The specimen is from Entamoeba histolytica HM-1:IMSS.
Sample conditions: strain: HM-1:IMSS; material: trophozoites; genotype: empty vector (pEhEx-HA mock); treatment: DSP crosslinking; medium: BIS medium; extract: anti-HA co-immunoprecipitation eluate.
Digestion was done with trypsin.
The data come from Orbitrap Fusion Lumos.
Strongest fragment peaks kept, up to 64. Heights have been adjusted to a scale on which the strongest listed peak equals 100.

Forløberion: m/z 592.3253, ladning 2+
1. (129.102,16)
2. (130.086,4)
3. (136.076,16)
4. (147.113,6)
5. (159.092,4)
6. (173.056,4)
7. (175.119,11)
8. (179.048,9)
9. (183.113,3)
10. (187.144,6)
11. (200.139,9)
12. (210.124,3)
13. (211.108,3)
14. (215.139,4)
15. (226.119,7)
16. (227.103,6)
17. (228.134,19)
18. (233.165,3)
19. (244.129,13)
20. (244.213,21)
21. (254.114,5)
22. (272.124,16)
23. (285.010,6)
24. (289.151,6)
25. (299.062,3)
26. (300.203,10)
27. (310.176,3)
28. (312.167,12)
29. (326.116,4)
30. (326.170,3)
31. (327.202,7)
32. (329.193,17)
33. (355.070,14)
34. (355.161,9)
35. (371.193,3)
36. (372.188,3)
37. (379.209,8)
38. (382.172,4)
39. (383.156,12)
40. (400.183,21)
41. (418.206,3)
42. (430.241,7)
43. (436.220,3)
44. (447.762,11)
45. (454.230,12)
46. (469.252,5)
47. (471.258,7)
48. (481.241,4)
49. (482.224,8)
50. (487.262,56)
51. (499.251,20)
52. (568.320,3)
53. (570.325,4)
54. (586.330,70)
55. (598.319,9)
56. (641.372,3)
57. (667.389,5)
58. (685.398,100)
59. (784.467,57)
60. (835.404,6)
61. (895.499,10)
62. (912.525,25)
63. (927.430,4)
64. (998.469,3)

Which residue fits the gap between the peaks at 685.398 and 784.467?
Here the gap is 99.069, a match for valine (V) with its residue mass of 99.068.

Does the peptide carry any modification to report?
Yes, it carries deamidation on N1.

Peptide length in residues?
A total of 12 residues.

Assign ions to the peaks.
175.119 y1 +R, 329.193 y3 +PG, 430.241 y4 +T, 487.262 y5 +G, 586.330 y6 +V, 685.398 y7 +V, 784.467 y8 +V, 912.525 y9 +Q, 173.056 b2 +N(deam)G, 272.124 b3 +V, 400.183 b4 +Q, 499.251 b5 +V, 598.319 b6 +V, 312.167 y3-NH3, 469.252 y5-H2O, 568.320 y6-H2O, 667.389 y7-H2O, 895.499 y9-NH3, 447.762 y9-H2O²⁺, 254.114 b3-H2O, 382.172 b4-H2O, 383.156 b4-NH3, 481.241 b5-H2O, 482.224 b5-NH3, 244.129 a3, 372.188 a4, 471.258 a5, 570.325 a6, 200.139 int. VQ-CO, 228.134 int. VQ, 327.202 int. VQV

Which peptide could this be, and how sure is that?
1. N(deam)GVQVVVGTPGR (very strong, 98%)

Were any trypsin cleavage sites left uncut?
There are none.

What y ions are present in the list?
y1, y3, y4, y5, y6, y7, y8 and y9.

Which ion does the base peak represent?
m/z 685.398 is assigned as y7, that is, the last 7 residues (VVGTPGR), charge 1+.